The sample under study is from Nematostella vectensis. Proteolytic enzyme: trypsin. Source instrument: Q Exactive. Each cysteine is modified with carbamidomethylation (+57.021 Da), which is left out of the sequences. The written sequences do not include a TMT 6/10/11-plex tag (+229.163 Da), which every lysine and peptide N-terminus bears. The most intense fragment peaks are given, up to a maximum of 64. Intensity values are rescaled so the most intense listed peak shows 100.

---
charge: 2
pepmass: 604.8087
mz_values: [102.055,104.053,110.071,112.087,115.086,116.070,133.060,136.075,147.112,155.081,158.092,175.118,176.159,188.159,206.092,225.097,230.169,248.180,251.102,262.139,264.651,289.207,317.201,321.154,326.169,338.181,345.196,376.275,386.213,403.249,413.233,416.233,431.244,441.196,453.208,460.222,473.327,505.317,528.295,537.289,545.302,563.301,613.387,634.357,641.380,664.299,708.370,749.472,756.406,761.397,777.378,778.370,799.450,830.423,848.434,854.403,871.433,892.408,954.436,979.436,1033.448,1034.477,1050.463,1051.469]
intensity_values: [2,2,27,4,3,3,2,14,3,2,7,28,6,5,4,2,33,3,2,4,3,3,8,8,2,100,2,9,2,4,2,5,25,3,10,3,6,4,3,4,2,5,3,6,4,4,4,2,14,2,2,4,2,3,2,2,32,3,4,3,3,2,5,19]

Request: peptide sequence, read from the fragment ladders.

The 2+ precursor ion, m/z 604.8087, has neutral mass 1207.603 Da.

y series (read from the C-terminus; start 19.018, water plus a proton):
y1 175.118: +156.100 = R
y2 338.181: +163.063 = Y
y3 453.208: +115.027 = D
y? 778.370: +325.162 = a gap (residues unknown)
y? 892.408: +114.038 = N
Mass difference, last y ion to MH+: 316.20 = S with the terminal +229.16

The b-ion series, read from the N-terminus, with a start of 1.007 (one proton):
b1 317.201: +316.194 = S with the terminal +229.16
b2 431.244: +114.043 = N
b3 528.295: +97.051 = P
b4 641.380: +113.085 = L/I
b5 756.406: +115.026 = D
b6 871.433: +115.027 = D
The whole peptide (MH+ - H2O) lies 319.17 above the last b ion, matching a mass that would fit R + Y

For the matched peptide, SNPLDDYR, the calculated mass is 1207.604 Da. The masses do not tell L from I, so that choice is not read from the ladders.

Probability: 99%
Identified fragments: 112.087 = imm R-NH3, 136.075 = imm Y, 158.092 = y1-NH3, 175.118 = y1, 230.169 = cleaved tag, 289.207 = a1, 317.201 = b1, 321.154 = y2-NH3, 326.169 = internal-PLD, 338.181 = y2, 403.249 = a2, 413.233 = b2-H2O, 431.244 = b2, 441.196 = internal-PLDD, 453.208 = y3, 528.295 = b3, 613.387 = a4, 641.380 = b4, 756.406 = b5, 778.370 = y6, 854.403 = b6-NH3, 871.433 = b6, 892.408 = y7